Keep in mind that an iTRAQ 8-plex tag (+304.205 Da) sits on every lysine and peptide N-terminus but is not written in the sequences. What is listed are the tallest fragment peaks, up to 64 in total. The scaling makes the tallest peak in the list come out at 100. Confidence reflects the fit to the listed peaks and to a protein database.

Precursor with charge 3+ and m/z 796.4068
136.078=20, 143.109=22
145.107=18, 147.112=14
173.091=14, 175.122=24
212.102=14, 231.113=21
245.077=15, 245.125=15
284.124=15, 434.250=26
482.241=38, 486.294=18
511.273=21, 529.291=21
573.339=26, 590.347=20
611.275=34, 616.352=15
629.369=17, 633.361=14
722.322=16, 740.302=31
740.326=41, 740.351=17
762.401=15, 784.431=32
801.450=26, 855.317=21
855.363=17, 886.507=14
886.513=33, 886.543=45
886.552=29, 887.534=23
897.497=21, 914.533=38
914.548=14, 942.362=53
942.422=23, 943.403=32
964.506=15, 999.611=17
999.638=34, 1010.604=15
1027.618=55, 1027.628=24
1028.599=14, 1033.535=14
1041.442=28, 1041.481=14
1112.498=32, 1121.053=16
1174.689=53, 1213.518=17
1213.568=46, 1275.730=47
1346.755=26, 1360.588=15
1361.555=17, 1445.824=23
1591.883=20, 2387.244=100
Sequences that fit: {"ERPNLIFTAVSDEEGYSR": "99%"}
Modifications: only the fixed ones
Molecular formula: C97[13C]7H163N28[15N]O35
Calculated monoisotopic mass: 2386.2072 Da
Bonds covered: 14 of 17
Measured neutral mass: 2386.199 Da
Order not fixed by the main ion series: P3-N4, G15-S17
Annotation: 136.078 = immonium Y; 173.091 = internal-TA; 175.122 = y1; 212.102 = internal-PN; 245.077 = internal-DE; 245.125 = y2-NH3; 434.250 = b1; 482.241 = y4; 573.339 = b2-NH3; 590.347 = b2; 611.275 = y5; 629.369 = b8-H2O(2+); 722.322 = y6-H2O; 740.326 = y6; 784.431 = b4-NH3; 801.450 = b4; 855.363 = y7; 886.543 = a5; 887.534 = a5 isotope; 897.497 = b5-NH3; 914.533 = b5; 942.362 = y8; 999.611 = a6; 1010.604 = b6-NH3; 1027.618 = b6; 1041.442 = y9; 1112.498 = y10; 1174.689 = b7; 1213.518 = y11; 1275.730 = b8; 1346.755 = b9; 1360.588 = y12; 1445.824 = b10

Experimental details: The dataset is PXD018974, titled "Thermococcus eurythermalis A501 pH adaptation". Sample species: Thermococcus eurythermalis. Experimental condition: strain: A501; material: cells; medium: Thermococcales rich medium; time: mid-exponential phase; mixed conditions: pH 4, pH 7 (control), pH 9; genome: CP008887-CP008888. Digestion of the proteins employed trypsin. Measurements were performed with TripleTOF 5600 as the instrument.